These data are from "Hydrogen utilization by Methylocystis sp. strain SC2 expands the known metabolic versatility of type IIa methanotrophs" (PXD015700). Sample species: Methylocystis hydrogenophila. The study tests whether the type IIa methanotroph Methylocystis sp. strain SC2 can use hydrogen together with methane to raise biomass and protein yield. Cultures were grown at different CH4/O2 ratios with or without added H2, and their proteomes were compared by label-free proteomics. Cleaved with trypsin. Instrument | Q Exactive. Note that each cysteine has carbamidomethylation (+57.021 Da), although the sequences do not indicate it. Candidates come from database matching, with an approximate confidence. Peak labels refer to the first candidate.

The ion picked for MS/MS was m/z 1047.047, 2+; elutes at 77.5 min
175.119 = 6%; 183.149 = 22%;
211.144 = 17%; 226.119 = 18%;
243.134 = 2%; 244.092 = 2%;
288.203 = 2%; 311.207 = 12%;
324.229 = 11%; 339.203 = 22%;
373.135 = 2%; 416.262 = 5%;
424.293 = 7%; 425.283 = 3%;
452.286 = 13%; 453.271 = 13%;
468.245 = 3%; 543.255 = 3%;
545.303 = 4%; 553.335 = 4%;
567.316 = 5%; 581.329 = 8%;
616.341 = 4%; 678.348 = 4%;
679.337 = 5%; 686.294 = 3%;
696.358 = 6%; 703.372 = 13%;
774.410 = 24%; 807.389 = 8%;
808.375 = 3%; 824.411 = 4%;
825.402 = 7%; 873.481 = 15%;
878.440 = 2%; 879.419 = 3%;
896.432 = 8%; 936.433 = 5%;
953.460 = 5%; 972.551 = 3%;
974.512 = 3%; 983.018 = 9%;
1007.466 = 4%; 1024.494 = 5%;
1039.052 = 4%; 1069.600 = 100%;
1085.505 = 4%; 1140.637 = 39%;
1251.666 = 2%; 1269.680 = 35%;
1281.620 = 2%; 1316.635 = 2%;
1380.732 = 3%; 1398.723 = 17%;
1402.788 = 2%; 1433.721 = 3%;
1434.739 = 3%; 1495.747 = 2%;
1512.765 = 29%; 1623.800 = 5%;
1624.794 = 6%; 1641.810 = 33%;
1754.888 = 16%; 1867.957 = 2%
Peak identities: y10+ 1069.600, y11+ 1140.637, y15+ 1641.810, y14+ 1512.765, y7+ 774.410, int PI-CO 183.149, b4+ 339.203, b3+ 226.119, int PI 211.144, y16+ 1754.888, y8+ 873.481, int PIIE 453.271, y6+ 703.372, b5+ 452.286, a4+ 311.207, int PII 324.229, y18++ 983.018, b6+ 581.329, b8-H2O+ 807.389, b8+ 825.402, a5+ 424.293, b7+ 696.358, y1+ 175.119, y15-NH3+ 1624.794, b10+ 1024.494, y15-H2O+ 1623.800, b9-NH3+ 936.433, b9+ 953.460, y3+ 416.262, b7-H2O+ 678.348, y5+ 616.341, b10-NH3+ 1007.466, y4+ 545.303, a6+ 553.335, y18-NH3++ 974.512, y9+ 972.551, int DT[Formyl]Q 373.135, y2+ 288.203, int IE 243.134, y12-NH3+ 1251.666, y14-NH3+ 1495.747
Call: GAPIIEDT[Formyl]QAPVVASAEQLR (very likely, 90%)
PTMs: formylation on T8
Formula: C90H149N25O32
Theoretical neutral mass: 2092.0800 Da
Explained intensity: 81%
Backbone bonds with an ion: 18 of 19
Observed mass: 2092.079 Da